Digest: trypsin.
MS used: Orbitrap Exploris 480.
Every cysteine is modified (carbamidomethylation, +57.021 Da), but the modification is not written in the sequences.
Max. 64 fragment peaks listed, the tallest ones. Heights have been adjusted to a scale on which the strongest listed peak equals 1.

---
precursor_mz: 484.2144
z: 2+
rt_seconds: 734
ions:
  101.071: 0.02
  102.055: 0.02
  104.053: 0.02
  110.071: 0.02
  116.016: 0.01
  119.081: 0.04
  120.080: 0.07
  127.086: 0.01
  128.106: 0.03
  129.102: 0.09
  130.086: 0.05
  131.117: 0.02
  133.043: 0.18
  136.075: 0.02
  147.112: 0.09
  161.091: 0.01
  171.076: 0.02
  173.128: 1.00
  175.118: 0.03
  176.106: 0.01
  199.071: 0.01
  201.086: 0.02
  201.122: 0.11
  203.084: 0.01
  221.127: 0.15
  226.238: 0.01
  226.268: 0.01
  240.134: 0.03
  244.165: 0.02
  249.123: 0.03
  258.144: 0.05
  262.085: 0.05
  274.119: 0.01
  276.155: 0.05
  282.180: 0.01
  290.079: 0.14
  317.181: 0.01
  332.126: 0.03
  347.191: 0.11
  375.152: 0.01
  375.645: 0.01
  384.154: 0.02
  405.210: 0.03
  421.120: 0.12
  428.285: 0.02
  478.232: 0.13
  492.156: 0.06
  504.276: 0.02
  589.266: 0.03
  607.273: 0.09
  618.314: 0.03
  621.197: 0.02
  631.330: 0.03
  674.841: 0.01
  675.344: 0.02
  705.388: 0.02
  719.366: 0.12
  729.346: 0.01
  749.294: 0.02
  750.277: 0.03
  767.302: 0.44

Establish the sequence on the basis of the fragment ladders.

With m/z 484.2144 and charge 2+, the precursor has a neutral mass of 966.414 Da.

Reading the y ions from the C-terminus, with water plus a proton (19.018) as the start:
y1 147.112: +128.094 = K
y2 276.155: +129.043 = E
y3 347.191: +71.036 = A
y4 478.232: +131.041 = M
y5 607.273: +129.041 = E
y6 767.302: +160.029 = C(+57.02)
What remains between the final y ion and the whole peptide (MH+)? 200.12 = a mass that would fit L/I + S, or T + V

Partial sequence: [gap 200.12]CEMAEK.

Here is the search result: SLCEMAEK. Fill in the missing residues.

SL weighs 200.116, for the gap of 200.12.
Peptide mass: 966.415 Da (calculated).

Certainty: near certain, 99%
Annotation: {"102.055": "imm. E", "104.053": "imm. M", "129.102": "y1-H2O", "130.086": "y1-NH3", "133.043": "imm. C(cam)", "147.112": "y1", "173.128": "a2", "201.086": "AE internal", "201.122": "b2", "203.084": "MA internal", "258.144": "y2-H2O", "262.085": "CE-CO internal", "274.119": "LC internal", "276.155": "y2", "290.079": "CE internal", "332.126": "EMA internal", "347.191": "y3", "375.152": "y6-H2O++", "375.645": "y6-NH3++", "384.154": "y6++", "421.120": "CEM internal", "478.232": "y4", "492.156": "CEMA internal", "589.266": "y5-H2O", "607.273": "y5", "749.294": "y6-H2O", "750.277": "y6-NH3", "767.302": "y6"}